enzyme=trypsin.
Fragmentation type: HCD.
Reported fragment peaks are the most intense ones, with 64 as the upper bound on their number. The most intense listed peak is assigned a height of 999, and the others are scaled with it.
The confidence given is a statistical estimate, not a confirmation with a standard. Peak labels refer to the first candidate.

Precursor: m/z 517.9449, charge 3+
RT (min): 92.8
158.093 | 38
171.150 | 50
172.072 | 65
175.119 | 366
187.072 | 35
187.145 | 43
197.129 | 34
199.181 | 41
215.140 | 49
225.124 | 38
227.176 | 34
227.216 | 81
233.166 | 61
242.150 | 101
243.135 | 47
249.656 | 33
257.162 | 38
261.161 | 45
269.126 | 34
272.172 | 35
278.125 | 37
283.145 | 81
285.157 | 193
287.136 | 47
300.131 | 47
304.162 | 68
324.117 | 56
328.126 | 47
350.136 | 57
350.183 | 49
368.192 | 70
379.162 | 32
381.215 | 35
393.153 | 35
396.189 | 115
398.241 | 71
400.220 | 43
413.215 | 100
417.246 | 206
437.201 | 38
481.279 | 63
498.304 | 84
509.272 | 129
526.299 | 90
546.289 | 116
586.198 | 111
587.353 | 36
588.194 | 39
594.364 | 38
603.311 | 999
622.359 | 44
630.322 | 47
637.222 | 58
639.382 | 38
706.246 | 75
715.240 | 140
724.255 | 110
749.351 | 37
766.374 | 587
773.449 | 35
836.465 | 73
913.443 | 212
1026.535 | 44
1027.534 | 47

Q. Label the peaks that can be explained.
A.
- y1+ +R, 175.119
- y2+ +E, 304.162
- y3+ +L, 417.246
- y4+ +E, 546.289
- y5+ +G, 603.311
- y6+ +Y, 766.374
- y7+ +F, 913.443
- y8+ +L, 1026.535
- b2+ +LQ, 242.150
- b4+ +NG, 413.215
- b5+ +I, 526.299
- b6+ +L, 639.382
- y1-NH3+, 158.093
- y2-NH3+, 287.136
- y3-NH3+, 400.220
- y6-NH3+, 749.351
- b2-NH3+, 225.124
- b4-NH3+, 396.189
- b5-NH3+, 509.272
- b6-NH3+, 622.359
- a5+, 498.304
- internal-NG, 172.072
- internal-GE, 187.072
- internal-IL-CO, 199.181
- internal-EL-CO, 215.140
- internal-IL, 227.176
- internal-LF-CO, 233.166
- internal-EL, 243.135
- internal-LF, 261.161
- internal-NGI, 285.157
- internal-QNG, 300.131
- internal-YGE, 350.136
- internal-NGIL, 398.241
- y8+ M+1, 1027.534

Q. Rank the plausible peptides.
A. LQNGILFYGELER
Estimated probability: 0.99

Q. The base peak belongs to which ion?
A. m/z 603.311 is y5+: the last 5 residues (GELER), charge 1+.

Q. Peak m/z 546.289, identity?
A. m/z 546.289 is y4+: the last 4 residues (ELER), charge 1+.

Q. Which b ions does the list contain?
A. b2, b4, b5 and b6.